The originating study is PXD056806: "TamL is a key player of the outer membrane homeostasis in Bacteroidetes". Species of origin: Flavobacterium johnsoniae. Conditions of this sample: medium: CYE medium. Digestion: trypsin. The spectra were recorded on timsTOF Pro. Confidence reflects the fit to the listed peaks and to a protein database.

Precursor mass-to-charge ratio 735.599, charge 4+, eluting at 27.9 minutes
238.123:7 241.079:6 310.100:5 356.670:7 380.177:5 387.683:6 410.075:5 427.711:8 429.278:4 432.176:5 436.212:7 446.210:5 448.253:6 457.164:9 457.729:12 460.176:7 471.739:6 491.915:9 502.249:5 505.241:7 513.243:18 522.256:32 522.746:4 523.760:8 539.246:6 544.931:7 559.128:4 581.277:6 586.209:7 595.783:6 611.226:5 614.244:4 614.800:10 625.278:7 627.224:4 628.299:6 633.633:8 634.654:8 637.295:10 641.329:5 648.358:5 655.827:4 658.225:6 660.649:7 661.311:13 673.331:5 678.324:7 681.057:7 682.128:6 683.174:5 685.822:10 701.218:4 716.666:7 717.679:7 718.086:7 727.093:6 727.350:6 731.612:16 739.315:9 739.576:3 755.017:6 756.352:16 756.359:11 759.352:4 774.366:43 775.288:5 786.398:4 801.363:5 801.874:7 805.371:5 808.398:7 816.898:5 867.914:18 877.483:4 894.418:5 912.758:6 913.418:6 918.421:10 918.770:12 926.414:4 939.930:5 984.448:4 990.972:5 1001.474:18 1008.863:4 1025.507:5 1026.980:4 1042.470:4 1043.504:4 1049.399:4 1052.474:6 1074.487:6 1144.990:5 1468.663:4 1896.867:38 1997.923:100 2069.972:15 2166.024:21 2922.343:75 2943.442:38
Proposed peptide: SVKEESNPATYTC[+57.0215]PMHPDIHESKPGK - 0.90
Mods: carbamidomethylation on C13 | Molecular formula: C125H195N35O43S2 | Theoretical neutral mass: 2938.3589 Da | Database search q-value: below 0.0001 | Precursor neutral mass: 2938.367 Da
Peaks accounted for: b7++ at 387.683, y4 at 429.278, b8++ at 436.212, y8++ at 448.253, b9++ at 471.739, b10-H2O++ at 513.243, b10++ at 522.256, y14+++ at 544.931, b7-H2O at 756.352, b7 at 774.366, y14++ at 816.898, y8-H2O at 877.483, b24+++ at 912.758, y24+++ at 918.421, y16-H2O++ at 939.930, b10-H2O at 1025.507, b10 at 1043.504, y19-H2O++ at 1074.487, y16 at 1896.867, y17 at 1997.923, y19 at 2166.024